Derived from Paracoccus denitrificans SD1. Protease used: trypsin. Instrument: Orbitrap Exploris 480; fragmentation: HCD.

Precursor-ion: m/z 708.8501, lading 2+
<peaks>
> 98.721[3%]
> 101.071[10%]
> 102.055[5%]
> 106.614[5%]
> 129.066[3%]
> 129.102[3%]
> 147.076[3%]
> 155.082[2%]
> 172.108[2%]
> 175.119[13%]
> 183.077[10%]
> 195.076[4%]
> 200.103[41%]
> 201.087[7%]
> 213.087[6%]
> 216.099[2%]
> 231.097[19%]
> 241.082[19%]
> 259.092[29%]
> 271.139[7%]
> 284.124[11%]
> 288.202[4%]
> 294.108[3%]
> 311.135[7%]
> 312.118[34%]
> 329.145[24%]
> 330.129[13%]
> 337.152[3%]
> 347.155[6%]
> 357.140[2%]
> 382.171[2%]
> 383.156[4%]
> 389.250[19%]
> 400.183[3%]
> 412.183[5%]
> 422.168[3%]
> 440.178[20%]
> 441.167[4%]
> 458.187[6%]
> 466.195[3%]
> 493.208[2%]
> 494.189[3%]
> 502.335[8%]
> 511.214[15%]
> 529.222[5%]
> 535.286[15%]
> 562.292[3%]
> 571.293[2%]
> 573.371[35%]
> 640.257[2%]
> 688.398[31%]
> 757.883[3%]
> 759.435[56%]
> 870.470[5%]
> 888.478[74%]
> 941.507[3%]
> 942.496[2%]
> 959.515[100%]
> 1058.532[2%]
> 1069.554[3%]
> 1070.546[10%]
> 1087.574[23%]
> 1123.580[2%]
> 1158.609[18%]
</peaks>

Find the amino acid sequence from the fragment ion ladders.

Taking the precursor at m/z 708.8501 with its charge of 2+, we get a neutral mass of 1415.686 Da.

Stepping through the y ions from the C-terminus, beginning from water plus a proton (19.018):
y1 175.119: +156.101 = R
y2 288.202: +113.083 = L/I
y3 389.250: +101.048 = T
y4 502.335: +113.085 = L/I
y5 573.371: +71.036 = A
y6 688.398: +115.027 = D
y7 759.435: +71.037 = A
y8 888.478: +129.043 = E
y9 959.515: +71.037 = A
y10 1087.574: +128.059 = Q
y11 1158.609: +71.035 = A
From the final y ion to the whole peptide (MH+): 258.08 = perhaps E + E

b series, N-terminal end first, starting from the mass of a proton (1.007):
b2 259.092: +258.085 = perhaps E + E
b3 330.129: +71.037 = A
b4 458.187: +128.058 = Q
b5 529.222: +71.035 = A

So far the sequence reads {258.085}AQAEADALTLR, with masses in place of the unread parts. Each L may be isoleucine.

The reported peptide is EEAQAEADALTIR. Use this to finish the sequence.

258.085 = EE (calculated 258.085)
Whole peptide: calculated 1415.689 Da, measured 1415.686.

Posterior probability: 99%
What each peak is:
ion	m/z
imm. Q	101.071
a1	102.055
int(AQ-CO)	172.108
y1	175.119
int(EA-H2O)	183.077
int(AQ)	200.103
int(EA)	201.087
a2	231.097
b2-H2O	241.082
b2	259.092
int(AQA)	271.139
y2	288.202
int(EAQ-H2O)	311.135
b3-H2O	312.118
int(EAQ)	329.145
b3	330.129
y3	389.250
int(EAQA)	400.183
b4-H2O	440.178
b4	458.187
y4	502.335
b5-H2O	511.214
b5	529.222
y10-H2O 2+	535.286
y11-NH3 2+	571.293
y5	573.371
b6-H2O	640.257
y6	688.398
y7	759.435
y8-H2O	870.470
y8	888.478
y9-H2O	941.507
y9-NH3	942.496
y9	959.515
y10-H2O	1069.554
y10-NH3	1070.546
y10	1087.574
y11	1158.609